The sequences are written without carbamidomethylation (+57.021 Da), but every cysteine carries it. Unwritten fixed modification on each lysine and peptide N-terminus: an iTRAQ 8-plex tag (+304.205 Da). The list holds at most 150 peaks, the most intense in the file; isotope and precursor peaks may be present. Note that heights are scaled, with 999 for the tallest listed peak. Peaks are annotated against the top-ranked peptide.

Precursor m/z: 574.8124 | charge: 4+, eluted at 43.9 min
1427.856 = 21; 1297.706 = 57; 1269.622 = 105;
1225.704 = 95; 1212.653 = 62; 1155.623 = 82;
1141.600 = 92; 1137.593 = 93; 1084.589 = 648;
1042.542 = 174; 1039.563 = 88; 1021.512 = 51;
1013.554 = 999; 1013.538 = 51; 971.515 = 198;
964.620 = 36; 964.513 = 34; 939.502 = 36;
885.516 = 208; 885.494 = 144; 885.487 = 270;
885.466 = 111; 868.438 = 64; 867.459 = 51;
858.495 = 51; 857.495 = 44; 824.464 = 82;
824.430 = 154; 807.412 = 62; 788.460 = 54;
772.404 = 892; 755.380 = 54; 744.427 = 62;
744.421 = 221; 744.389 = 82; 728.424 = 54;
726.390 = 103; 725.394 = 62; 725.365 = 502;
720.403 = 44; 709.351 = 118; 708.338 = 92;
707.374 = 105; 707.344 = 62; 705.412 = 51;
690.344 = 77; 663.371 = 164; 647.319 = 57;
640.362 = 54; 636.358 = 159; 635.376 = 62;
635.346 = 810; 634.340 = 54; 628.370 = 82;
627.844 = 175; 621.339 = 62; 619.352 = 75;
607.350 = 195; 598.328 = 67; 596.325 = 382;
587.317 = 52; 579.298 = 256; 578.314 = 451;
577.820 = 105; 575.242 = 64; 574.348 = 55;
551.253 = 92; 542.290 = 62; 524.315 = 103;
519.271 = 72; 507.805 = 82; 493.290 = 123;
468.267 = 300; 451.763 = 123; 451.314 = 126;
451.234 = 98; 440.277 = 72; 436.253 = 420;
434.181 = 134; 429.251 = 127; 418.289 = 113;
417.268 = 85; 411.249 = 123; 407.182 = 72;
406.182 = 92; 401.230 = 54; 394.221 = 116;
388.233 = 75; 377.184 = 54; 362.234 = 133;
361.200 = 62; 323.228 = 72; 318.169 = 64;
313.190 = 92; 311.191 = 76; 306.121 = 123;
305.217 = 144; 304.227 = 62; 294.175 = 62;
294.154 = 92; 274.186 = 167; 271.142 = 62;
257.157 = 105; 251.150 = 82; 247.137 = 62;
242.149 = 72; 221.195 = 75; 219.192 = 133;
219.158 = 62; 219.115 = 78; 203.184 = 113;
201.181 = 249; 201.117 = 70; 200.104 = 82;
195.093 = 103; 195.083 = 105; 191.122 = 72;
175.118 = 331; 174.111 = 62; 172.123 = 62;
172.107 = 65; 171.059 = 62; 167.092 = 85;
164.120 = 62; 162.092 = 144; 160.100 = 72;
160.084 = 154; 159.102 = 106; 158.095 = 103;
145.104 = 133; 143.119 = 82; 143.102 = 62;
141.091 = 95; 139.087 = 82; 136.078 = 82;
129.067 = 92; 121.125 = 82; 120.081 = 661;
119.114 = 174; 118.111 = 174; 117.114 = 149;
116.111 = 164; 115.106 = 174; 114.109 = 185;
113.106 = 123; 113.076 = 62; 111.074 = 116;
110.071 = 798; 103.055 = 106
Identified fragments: 175.12 y1+, 274.19 y2+, 411.25 y3+, 468.27 y4+, 596.33 y5+, 725.37 y6+, 824.43 y7+, 971.52 y8+, 1042.54 y9+, 1141.60 y10+, 1212.65 y11+, 436.25 b1+, 635.35 b3+, 772.40 b4+, 885.49 b5+, 1013.55 b6+, 1084.59 b7+, 1155.62 b8+, 578.31 b8++, 627.84 b9++, 663.37 b10++, 158.10 y1-NH3+, 257.16 y2-NH3+, 394.22 y3-NH3+, 451.23 y4-NH3+, 579.30 y5-NH3+, 707.34 y6-H2O+, 708.34 y6-NH3+, 807.41 y7-NH3+, 755.38 b4-NH3+, 1137.59 b8-H2O+, 607.35 a3+, 857.50 a5+, 172.11 internal AQ-CO, 200.10 internal AQ, 219.12 internal AF, 242.15 internal LQ, 251.15 internal HL, 271.14 internal QAA, 294.15 internal GHV, 110.07 immonium H, 113.11 reporter, 114.11 reporter, 115.11 reporter, 116.11 reporter, 117.11 reporter, 118.11 reporter, 119.11 reporter, 111.07 immonium H 13C
ID: MAQHLQAAVAFVEQGHVR, confident
Elemental formula: C94[13C]7H162N31[15N]O27S | Monoisotopic mass: 2295.2213 Da | Mass error: -0.4 ppm | Share of listed intensity explained: 54% | Backbone bonds with an ion: 16 of 17 | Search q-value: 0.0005 | From protein: U3 small nucleolar ribonucleoprotein protein IMP3 (Imp3, Q921Y2) | Organism: Mus musculus | Neutral mass: 2295.220 Da

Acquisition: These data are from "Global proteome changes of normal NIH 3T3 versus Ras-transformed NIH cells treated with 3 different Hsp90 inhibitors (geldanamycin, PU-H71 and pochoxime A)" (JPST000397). Sample: Mus musculus. The sample: material: cultured fibroblast cells; time: 24 h treatment; medium: DMEM with 10% fetal bovine serum; mixed in run: normal NIH-3T3 and Ras-transformed NIH-3T3 cells treated with vehicle (DMSO), geldanamycin, PU-H71 or pochoxime A. Digestion enzyme: trypsin. The instrument was TripleTOF 5600.